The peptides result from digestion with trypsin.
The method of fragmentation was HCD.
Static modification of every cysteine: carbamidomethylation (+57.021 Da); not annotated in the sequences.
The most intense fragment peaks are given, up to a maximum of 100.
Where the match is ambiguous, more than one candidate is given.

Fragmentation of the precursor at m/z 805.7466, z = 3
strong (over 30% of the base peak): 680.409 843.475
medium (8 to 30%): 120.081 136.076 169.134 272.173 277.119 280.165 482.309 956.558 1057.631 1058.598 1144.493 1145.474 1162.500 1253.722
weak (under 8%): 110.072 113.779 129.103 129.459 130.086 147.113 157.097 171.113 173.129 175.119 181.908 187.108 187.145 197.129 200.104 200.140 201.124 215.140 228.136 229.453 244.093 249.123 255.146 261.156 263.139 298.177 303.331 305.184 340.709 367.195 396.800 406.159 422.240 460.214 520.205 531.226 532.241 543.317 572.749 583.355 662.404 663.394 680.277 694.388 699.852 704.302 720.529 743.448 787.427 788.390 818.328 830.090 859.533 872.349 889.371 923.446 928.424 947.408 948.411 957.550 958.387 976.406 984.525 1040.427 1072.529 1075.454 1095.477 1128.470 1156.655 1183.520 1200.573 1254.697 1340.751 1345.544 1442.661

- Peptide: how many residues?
  It contains 22 residues.

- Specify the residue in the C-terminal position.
  R (arginine).

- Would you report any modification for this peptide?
  No, none.

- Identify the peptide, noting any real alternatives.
  1. FEENPSNASVSPVTIYPTPIPR, almost certain, 99%

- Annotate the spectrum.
  175.119 [y1], 272.173 [y2], 482.309 [y4], 583.355 [y5], 680.409 [y6], 340.709 [y6^2], 843.475 [y7], 422.240 [y7^2], 956.558 [y8], 1253.722 [y11], 1340.751 [y12], 277.119 [b2], 406.159 [b3], 520.205 [b4], 818.328 [b7], 889.371 [b8], 976.406 [b9], 1162.500 [b11], 255.146 [y2-17], 662.404 [y6-18], 872.349 [b8-17], 958.387 [b9-18], 1144.493 [b11-18], 1145.474 [b11-17], 1442.661 [b14-17], 249.123 [a2], 948.411 [a9], 169.134 [int(PV-28)], 173.129 [int(VT-28)], 187.108 [int(SV)], 187.145 [int(TI-28)], 197.129 [int(PV)], 201.124 [int(VT)], 215.140 [int(TI)], 244.093 [int(EN)], 280.165 [int(PVT-18)], 298.177 [int(PVT)], 120.081 [immonium F], 136.076 [immonium Y]

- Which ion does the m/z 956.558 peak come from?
  The ion observed at m/z 956.558 is y8. It represents the last 8 residues (IYPTPIPR), charge 1+.

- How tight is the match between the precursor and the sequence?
  The error is +2.6 ppm relative to the theoretical m/z of 805.7445.

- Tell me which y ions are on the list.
  y1, y2, y4, y5, y6, y7, y8, y11 and y12.